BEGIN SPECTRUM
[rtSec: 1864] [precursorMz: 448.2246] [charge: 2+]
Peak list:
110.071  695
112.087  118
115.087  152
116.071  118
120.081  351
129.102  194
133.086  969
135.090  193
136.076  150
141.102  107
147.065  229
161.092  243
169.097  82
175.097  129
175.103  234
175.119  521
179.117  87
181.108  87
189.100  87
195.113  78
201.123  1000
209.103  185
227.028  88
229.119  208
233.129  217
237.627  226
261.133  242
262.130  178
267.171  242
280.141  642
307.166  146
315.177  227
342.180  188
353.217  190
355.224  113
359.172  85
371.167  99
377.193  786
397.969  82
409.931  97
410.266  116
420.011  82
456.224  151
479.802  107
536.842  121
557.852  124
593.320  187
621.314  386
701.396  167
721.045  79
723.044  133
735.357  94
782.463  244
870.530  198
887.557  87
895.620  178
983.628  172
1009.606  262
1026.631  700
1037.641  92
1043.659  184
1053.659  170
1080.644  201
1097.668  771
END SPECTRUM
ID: HAAPPFNAA, 0.99
Mods: none | Theoretical neutral mass: 894.4348 Da | Intensity explained: 30% | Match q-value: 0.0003 | From protein: E3 ubiquitin-protein ligase MARCHF6 (MARCHF6, O60337) | Location: 178-186 | Organism: Homo sapiens | Stretches of unproven order: H1-A2
Ions assigned:
161.092: y2+
209.103: b2+
280.141: b3+
377.193: b4+
189.100: b4++
237.627: b5++
621.314: b6+
735.357: b7+
262.130: b3-H2O+
181.108: a2+
593.320: a6+
342.180: internal-PPF
359.172: internal-PFN
456.224: internal-PPFN
110.071: Imm-H
120.081: Imm-F

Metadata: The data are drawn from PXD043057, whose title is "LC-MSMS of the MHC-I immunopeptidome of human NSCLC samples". This sample is of Homo sapiens origin. Sample details: material: lung tumor tissue; clinical group: non-small cell lung carcinoma; extract: MHC class I immunoprecipitation (W6/32), eluted peptides. Digestion protocol: none (no protease). Measured on orbitrap.